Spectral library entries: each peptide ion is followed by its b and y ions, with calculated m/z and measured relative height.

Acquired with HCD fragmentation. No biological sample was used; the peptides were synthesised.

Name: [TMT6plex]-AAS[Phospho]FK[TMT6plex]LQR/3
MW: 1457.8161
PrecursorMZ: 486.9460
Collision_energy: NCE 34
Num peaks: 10
175.1190 999 y1
301.2073 150 b1
303.1775 170 y2
372.2444 110 b2
387.2634 120 y4++
416.2616 140 y3
460.7976 779 y5++
522.2882 180 b5++
578.8302 130 b6++
642.8595 100 b7++

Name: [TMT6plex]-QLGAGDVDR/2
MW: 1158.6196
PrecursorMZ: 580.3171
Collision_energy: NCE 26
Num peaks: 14
175.1190 829 y1
290.1459 30 y2
358.2288 270 b1
389.2143 979 y3
471.3128 170 b2
528.3343 50 b3
561.2627 40 y5
599.3714 80 b4
656.3929 40 b5
689.3213 180 y7
771.4199 999 b6
802.4053 240 y8
870.4882 120 b7
985.5152 749 b8

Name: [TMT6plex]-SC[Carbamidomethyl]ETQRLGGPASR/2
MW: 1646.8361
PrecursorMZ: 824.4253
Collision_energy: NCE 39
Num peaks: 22
175.1190 999 y1
262.1510 160 y2
317.2022 250 b1
430.2408 180 y4
477.2329 190 b2
487.2623 170 y5
496.2451 170 b6++
521.7913 390 y10++
544.2838 410 y6
586.3126 90 y11++
606.2755 460 b3
609.8085 100 b9++
657.3679 410 y7
658.3350 110 b10++
666.3279 110 y12++
693.8535 150 b11++
707.3232 220 b4
737.3695 539 b12++
835.3817 210 b5
991.4828 140 b6
1042.5752 100 y10
1473.7317 200 b12

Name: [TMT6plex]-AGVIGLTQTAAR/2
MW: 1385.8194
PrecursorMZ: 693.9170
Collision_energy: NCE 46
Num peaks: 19
175.1190 849 y1
246.1561 100 y2
301.2073 360 b1
317.1932 130 y3
358.2288 779 b2
418.2408 100 y4
457.2972 879 b3
546.2994 60 y5
570.3813 410 b4
627.4027 999 b5
647.3471 70 y6
740.4868 300 b6
760.4312 40 y7
817.4526 140 y8
841.5345 120 b7
930.5367 100 y9
969.5930 40 b8
1029.6051 20 y10
1086.6266 70 y11

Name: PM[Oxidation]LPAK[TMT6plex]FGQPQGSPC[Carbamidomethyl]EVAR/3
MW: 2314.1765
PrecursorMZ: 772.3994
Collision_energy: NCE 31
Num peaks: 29
175.1190 106 y1
245.0954 574 b2
246.1561 21 y2
345.2245 32 y3
358.1795 255 b3
366.1789 32 y6++
442.2673 64 b6++
515.8015 53 b7++
526.2694 21 b5
544.3122 11 b8++
550.7613 308 y10++
608.3415 234 b9++
720.8972 21 b11++
731.3505 181 y6
749.4079 21 b12++
818.3825 53 y7
875.4040 266 y8
895.4645 85 y14++
930.9830 64 y15++
979.5094 999 y16++
1003.4626 85 y9
1036.0514 372 y17++
1071.0397 42 b18++
1100.5153 797 y10
1109.5691 42 y18++
1215.6758 128 b9
1228.5739 32 y11
1285.5953 96 y12
1432.6638 53 y13

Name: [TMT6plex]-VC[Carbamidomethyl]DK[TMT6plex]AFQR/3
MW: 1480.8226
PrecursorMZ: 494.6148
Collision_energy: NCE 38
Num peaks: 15
175.1190 999 y1
303.1775 70 y2
329.2386 200 b1
439.7741 979 y5++
450.2459 110 y3
481.2807 529 b4++
489.2693 190 b2
497.2876 60 y6++
516.7993 869 b5++
521.2831 100 y4
577.3029 430 y7++
590.3334 679 b6++
604.2962 539 b3
654.3627 669 b7++
1153.5985 90 y7

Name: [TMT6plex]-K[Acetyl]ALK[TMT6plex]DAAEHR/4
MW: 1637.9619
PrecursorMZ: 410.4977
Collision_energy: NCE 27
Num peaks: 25
156.5926 50 y2++
175.1190 200 y1
200.6415 130 b1++
221.1139 40 y3++
236.1601 120 b2++
256.6324 120 y4++
292.1510 190 y5++
292.7021 50 b3++
312.1779 290 y2
314.5565 210 b4+++
349.6645 110 y6++
352.8988 320 b5+++
376.5778 50 b6+++
400.2757 260 b1
441.2205 440 y3
443.2711 140 b8+++
471.3128 799 b2
512.2576 480 y4
528.2934 370 y7++
528.8445 999 b5++
564.3631 380 b6++
583.2947 160 y5
584.8354 60 y8++
599.8817 200 b7++
698.3217 280 y6

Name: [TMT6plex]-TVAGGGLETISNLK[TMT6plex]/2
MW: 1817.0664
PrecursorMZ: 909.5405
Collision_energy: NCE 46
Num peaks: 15
331.2179 999 b1
376.2757 350 y1
430.2863 480 b2
489.3598 130 y2
501.3234 260 b3
558.3448 130 b4
603.4027 60 y3
615.3663 140 b5
672.3878 330 b6
690.4348 100 y4
785.4719 130 b7
803.5188 20 y5
904.5665 20 y6
914.5145 140 b8
1015.5621 60 b9

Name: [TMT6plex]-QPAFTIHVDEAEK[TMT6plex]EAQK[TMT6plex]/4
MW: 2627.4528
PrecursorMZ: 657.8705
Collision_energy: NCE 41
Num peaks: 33
120.0811 210 imm F
358.2288 999 b1
376.2757 270 y1
421.2554 30 y7+++
455.2816 50 b2
504.3343 140 y2
512.7925 80 b7++
526.3187 500 b3
531.3396 130 y5++
562.3267 20 b8++
575.3714 220 y3
581.3210 60 y11+++
595.8609 80 y6++
619.8402 50 b9++
631.3795 180 y7++
642.3560 10 b13+++
673.3871 509 b4
684.3615 20 b10++
685.3701 10 b14+++
695.9008 270 y8++
704.4140 130 y4
753.4142 539 y9++
774.4348 799 b5
784.4013 10 b12++
802.9484 420 y10++
871.4779 150 y11++
887.5188 380 b6
928.0199 20 y12++
1024.5778 10 b7
1061.6719 20 y5
1087.5966 10 y15++
1190.7145 10 y6
1505.8212 20 y9

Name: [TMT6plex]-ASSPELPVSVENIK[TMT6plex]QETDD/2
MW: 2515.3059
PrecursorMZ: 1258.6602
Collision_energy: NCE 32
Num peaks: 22
301.2073 200 b1
388.2393 260 b2
475.2714 579 b3
701.3668 699 b5
814.4508 999 b6
851.9385 70 y13++
911.5035 60 b7
955.5536 420 b14++
964.4785 300 y6
1010.5720 200 b8
1019.5829 160 b15++
1021.5282 70 y16++
1077.5625 70 y7
1084.1041 240 b16++
1097.6040 90 b9
1134.6281 100 b17++
1191.6055 150 y8
1192.1415 370 b18++
1196.6724 80 b10
1320.6481 120 y9
1325.7150 100 b11
1702.8696 150 y13

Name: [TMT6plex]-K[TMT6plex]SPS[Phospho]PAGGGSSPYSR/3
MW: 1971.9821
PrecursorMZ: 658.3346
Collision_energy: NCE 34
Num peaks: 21
175.1190 330 y1
262.1510 40 y2
294.2177 100 b1++
337.7337 509 b2++
386.2601 50 b3++
469.7593 260 b4++
518.2463 50 y11++
522.2671 110 y4
553.8042 120 b6++
582.3149 50 b7++
587.4281 50 b1
610.8257 30 b8++
639.3364 30 b9++
674.4601 60 b2
696.3311 30 y6
753.3526 20 y7
810.3741 90 y8
867.3955 250 y9
899.9425 30 b14++
938.4326 60 y10
1035.4854 999 y11